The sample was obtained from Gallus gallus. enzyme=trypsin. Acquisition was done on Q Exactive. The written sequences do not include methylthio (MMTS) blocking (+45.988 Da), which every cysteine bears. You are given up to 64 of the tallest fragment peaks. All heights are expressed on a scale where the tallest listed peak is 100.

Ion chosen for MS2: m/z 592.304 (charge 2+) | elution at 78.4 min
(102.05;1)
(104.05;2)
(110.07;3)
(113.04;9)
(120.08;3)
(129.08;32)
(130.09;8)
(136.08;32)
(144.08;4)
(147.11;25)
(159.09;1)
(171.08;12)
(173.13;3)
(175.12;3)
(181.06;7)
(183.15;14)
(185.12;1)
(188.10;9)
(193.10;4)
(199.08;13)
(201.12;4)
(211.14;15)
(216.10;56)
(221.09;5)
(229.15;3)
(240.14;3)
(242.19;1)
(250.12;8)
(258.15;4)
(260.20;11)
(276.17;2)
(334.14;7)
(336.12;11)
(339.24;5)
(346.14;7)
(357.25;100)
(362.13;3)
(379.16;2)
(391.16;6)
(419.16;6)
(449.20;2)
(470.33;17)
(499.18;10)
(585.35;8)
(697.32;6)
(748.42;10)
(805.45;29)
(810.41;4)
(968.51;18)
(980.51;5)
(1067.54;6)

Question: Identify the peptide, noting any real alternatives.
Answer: TNYGYDIPLK
Estimated probability: 0.99

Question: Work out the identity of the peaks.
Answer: 130.09 -> y1-NH3; 136.08 -> imm. Y; 147.11 -> y1; 183.15 -> int(IP-CO); 188.10 -> a2; 193.10 -> int(YG-CO); 211.14 -> int(IP); 216.10 -> b2; 221.09 -> int(YG); 242.19 -> y2-H2O; 260.20 -> y2; 336.12 -> int(GYD); 339.24 -> y3-H2O; 357.25 -> y3; 362.13 -> b3-NH3; 379.16 -> b3; 449.20 -> int(GYDI); 470.33 -> y4; 499.18 -> int(YGYD); 748.42 -> y6; 805.45 -> y7; 968.51 -> y8

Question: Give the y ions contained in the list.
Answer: y1, y2, y3, y4, y6, y7 and y8.